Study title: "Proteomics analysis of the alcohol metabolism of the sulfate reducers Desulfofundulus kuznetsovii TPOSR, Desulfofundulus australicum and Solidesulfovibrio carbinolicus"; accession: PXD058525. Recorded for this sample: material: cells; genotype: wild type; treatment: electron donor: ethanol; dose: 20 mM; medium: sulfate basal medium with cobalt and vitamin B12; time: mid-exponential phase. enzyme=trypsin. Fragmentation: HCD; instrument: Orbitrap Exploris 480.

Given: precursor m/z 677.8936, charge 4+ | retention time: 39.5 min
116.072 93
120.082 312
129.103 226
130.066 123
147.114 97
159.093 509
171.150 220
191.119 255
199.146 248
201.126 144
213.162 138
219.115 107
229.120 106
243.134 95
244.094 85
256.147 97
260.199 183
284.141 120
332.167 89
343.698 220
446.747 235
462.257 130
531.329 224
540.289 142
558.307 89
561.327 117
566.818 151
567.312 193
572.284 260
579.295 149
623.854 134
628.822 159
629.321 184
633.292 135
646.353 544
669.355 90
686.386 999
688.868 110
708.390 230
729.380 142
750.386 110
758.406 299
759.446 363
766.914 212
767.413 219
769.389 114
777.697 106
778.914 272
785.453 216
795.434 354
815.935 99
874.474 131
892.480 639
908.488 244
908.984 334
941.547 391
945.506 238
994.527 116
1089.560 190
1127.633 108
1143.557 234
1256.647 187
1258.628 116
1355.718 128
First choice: VVTDKGEVEADLVILSVGVVPNSGLAK - fairly high
PTMs: none; Molecular formula: C120H206N30O40; Monoisotopic mass: 2707.5008 Da; Intensity explained: 32%
Annotation: 147.114 is y1 +K; 686.386 is y7; 343.698 is y7++; 785.453 is y8 +V; 941.547 is y10 +GV; 1127.633 is y12 +SV; 199.146 is b2 +VV; 729.380 is b7; 1143.557 is b11; 572.284 is b11++; 1256.647 is b12 +L; 628.822 is b12++; 1355.718 is b13 +V; 129.103 is y1-H2O; 201.126 is y2-NH3; 669.355 is y7-NH3; 171.150 is a2; 629.321 is b12++ M+1
Probably mixed in: AKHQTPLLDQLETGPWPSFVSDIK, 4+, precursor 677.61. Ions: 260.199 is y2; 462.257 is y4; 561.327 is y5; 795.434 is y7; 892.480 is y8